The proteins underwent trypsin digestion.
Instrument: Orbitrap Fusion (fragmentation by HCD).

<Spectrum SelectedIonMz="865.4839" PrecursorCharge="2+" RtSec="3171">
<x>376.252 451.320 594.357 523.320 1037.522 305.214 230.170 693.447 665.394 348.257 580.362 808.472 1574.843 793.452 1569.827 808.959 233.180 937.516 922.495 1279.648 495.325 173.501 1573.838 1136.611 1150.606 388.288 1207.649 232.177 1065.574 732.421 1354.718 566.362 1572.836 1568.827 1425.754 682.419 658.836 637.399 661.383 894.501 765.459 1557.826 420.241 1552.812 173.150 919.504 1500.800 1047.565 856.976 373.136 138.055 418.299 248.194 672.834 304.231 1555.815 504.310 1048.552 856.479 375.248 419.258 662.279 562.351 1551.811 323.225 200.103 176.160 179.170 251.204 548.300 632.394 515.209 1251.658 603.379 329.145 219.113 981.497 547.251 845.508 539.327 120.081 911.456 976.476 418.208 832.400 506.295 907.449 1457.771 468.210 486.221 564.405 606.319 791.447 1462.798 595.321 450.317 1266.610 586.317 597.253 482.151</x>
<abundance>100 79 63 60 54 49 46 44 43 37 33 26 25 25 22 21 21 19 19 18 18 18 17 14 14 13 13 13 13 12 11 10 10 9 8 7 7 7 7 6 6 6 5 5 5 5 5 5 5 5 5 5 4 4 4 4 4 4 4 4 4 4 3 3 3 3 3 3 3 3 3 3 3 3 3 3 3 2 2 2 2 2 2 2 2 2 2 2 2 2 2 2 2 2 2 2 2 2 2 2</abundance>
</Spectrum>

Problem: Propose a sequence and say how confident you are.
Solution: [TMTpro]-AFAAQEDLEK[TMTpro] - 0.99

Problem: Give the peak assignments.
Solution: 451.320 [y1], 580.362 [y2], 693.447 [y3], 808.472 [y4], 937.516 [y5], 1065.574 [y6], 1136.611 [y7], 1207.649 [y8], 1354.718 [y9], 376.252 [b1], 523.320 [b2], 594.357 [b3], 665.394 [b4], 793.452 [b5], 922.495 [b6], 1037.522 [b7], 1150.606 [b8], 1279.648 [b9], 562.351 [y2-18], 791.447 [y4-17], 919.504 [y5-18], 1047.565 [y6-18], 1048.552 [y6-17], 595.321 [y8-18^2], 348.257 [a1], 495.325 [a2], 566.362 [a3], 637.399 [a4], 765.459 [a5], 894.501 [a6], 1251.658 [a9], 856.479 [precursor-18^2], 856.976 [precursor-17^2], 200.103 [AQ internal], 219.113 [FA internal], 329.145 [AQE internal], 373.136 [QED internal], 418.208 [FAAQ internal], 486.221 [QEDL internal], 120.081 [immonium F], 305.214 [tag ion]

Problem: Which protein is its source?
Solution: Radixin (Rdx, Q5PQK5), residues 490 to 499.